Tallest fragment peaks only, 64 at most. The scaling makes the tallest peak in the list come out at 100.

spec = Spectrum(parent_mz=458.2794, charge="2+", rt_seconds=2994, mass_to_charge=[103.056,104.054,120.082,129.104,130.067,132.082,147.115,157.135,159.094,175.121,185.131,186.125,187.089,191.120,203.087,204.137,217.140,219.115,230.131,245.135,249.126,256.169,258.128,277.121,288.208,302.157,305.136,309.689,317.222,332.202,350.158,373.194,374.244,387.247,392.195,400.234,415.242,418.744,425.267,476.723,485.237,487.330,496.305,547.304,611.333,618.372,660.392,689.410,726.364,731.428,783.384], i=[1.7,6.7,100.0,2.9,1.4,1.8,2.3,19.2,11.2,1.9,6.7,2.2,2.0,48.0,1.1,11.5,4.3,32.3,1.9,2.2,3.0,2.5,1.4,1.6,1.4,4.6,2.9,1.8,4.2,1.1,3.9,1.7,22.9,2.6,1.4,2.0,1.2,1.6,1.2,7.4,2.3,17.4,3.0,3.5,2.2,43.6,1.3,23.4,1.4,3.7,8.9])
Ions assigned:
imm F	120.08
a2	157.14
y1	175.12
b2	185.13
b3	256.17
internal ALF	332.20
internal FGAP	373.19
y4	400.23
y5	547.30
y6	660.39
y7	731.43
ID: AIALFGAPR
Est. probability: 55%
Other possibilities: none

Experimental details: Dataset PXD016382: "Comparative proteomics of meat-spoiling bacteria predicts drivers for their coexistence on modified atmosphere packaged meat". Conditions of this sample: material: bacterial cells; medium: meat simulation medium; time: exponential growth phase. The peptides come from proteins digested with trypsin. For these measurements the instrument was Q Exactive HF-X and fragmentation was done by HCD.